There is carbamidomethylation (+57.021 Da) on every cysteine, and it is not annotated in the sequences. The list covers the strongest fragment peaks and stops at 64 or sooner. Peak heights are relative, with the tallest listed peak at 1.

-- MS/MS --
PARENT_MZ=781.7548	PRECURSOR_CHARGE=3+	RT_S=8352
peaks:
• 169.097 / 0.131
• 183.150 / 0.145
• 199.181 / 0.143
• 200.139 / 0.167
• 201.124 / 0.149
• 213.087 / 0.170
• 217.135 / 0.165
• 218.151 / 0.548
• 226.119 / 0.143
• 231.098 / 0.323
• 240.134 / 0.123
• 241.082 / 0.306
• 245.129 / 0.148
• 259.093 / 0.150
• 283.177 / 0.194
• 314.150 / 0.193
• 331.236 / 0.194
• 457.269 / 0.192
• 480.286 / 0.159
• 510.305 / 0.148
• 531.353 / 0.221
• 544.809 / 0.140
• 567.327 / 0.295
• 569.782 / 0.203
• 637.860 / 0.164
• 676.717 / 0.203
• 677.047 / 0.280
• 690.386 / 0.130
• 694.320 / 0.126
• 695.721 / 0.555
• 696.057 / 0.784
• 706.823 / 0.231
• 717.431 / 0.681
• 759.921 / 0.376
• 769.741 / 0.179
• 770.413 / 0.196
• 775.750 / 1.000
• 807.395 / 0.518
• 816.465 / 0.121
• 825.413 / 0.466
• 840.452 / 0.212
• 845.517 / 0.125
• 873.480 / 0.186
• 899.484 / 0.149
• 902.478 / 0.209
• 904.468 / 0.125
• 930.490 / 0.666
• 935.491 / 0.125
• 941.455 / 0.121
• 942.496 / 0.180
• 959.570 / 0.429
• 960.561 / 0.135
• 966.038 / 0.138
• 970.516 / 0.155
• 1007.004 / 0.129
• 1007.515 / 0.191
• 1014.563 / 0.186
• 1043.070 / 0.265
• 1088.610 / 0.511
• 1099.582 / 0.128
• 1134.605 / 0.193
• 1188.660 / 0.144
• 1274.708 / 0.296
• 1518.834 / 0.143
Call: EEGPGKNLPFSVENKWSLLAK
Posterior probability: 99%
Other candidates: none in contention
Modified residues: none; Monoisotopic mass: 2342.2270 Da; Precursor mass error: +6.6 ppm; Cleavages seen: 14 of 20; Protein match: Cytochrome c oxidase subunit 7C, mitochondrial (COX7C, P15954); Species: Homo sapiens; Precursor neutral mass: 2342.243 Da; Stretches of unproven order: G5-K6, P9-F10, S11-V12, S17-L18, A20-K21
Fragment assignments:
ion	m/z
precursor-H2O+++	775.750
y19+++ iso1	696.057
y6	717.431
y19+++	695.721
y2	218.151
b8-H2O	807.395
y9	1088.610
b8	825.413
y8	959.570
y13++	759.921
a2	231.098
b2-H2O	241.082
y11	1274.708
y18+++ iso1	677.047
y19++	1043.070
y5	531.353
b11-H2O++	569.782
y18+++	676.717
PGK internal	283.177
y3	331.236
b18++ iso1	1007.515
y18++	1014.563
y15++	873.480
y2-H2O	200.139
PF-CO internal	217.135
y11++	637.860
y8++	480.286
b2	259.093
y2-NH3	201.124
PF internal	245.129
PGKNL internal	510.305
y13	1518.834
y9++	544.809
y17++	966.038
b18++	1007.004
b7-H2O	694.320
b9-H2O	904.468
y7	845.517
y14++	816.465
b17-H2O++	941.455

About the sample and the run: Sample species: Homo sapiens. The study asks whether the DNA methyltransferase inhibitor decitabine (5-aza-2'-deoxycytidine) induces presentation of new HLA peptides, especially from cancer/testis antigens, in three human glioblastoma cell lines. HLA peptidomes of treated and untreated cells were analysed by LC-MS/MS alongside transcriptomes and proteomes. Conditions of this sample: material: glioblastoma cell line cells. Fragmentation | HCD.